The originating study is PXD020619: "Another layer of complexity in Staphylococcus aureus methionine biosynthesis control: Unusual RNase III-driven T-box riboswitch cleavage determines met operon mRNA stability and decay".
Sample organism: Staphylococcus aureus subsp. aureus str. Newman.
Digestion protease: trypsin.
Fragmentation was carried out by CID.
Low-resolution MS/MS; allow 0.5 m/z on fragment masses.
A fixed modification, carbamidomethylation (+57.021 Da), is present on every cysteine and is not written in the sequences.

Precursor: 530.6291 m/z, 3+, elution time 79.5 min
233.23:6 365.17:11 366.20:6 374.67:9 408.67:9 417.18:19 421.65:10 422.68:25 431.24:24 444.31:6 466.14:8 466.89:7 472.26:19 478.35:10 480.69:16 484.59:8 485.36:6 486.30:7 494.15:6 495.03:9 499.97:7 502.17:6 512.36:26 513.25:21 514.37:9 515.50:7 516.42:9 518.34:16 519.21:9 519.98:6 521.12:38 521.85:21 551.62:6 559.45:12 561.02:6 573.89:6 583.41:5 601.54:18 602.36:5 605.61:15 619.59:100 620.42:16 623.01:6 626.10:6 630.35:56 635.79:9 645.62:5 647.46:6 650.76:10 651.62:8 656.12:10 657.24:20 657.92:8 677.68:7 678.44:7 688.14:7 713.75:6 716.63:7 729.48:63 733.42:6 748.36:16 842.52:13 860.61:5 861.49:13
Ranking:
1. MKQFNVLVADPISK, probability 99%
Matched intensity: 27% | Bond coverage: 5 of 13 | Species: Staphylococcus aureus | Stretches of unproven order: M1-V6, P11-K14
Marked peaks: 444.31 y4, 559.45 y5, 630.35 y6, 729.48 y7, 365.17 y7++, 842.52 y8, 748.36 b6, 374.67 b6++, 861.49 b7, 431.24 b7++, 516.42 b9++, 573.89 b10++